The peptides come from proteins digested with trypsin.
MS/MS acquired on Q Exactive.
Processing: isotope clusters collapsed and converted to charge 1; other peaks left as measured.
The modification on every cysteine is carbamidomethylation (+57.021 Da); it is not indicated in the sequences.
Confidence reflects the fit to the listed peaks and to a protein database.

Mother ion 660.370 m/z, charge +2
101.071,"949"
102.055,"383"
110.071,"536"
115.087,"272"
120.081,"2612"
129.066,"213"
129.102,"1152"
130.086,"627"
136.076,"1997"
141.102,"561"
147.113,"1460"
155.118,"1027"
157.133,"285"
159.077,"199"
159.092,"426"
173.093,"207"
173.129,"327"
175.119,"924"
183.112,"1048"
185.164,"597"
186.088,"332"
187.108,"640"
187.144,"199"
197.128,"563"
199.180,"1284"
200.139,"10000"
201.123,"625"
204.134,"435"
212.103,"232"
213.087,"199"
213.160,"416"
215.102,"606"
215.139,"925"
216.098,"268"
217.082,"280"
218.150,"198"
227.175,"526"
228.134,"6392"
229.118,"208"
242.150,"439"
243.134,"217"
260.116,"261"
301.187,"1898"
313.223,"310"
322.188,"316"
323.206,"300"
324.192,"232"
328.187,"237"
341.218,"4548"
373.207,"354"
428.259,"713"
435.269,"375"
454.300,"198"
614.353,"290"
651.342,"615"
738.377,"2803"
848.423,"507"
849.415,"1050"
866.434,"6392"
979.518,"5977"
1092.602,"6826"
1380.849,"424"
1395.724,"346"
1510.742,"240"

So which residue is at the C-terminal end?
R (arginine).

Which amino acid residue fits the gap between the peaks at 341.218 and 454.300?
The separation is 113.082, consistent with leucine or isoleucine (L/I) at residue mass 113.084.

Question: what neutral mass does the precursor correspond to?
1318.725 Da = 2 × (m/z − 1.00728).

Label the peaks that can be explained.
175.119 (y1), 322.188 (y2), 435.269 (y3), 651.342 (y5), 738.377 (y6), 866.434 (y7), 979.518 (y8), 1092.602 (y9), 228.134 (b2), 341.218 (b3), 454.300 (b4), 848.423 (y7-H2O), 849.415 (y7-NH3), 323.206 (b3-H2O), 324.192 (b3-NH3), 200.139 (a2), 313.223 (a3), 199.180 (int. IL-CO), 215.139 (int. EL-CO), 216.098 (int. QS), 217.082 (int. SE), 227.175 (int. IL), 242.150 (int. IQ), 243.134 (int. EL), 101.071 (imm(Q)), 102.055 (imm(E)), 120.081 (imm(F))

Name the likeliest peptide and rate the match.
NILIQSSELFR [confident, 99%]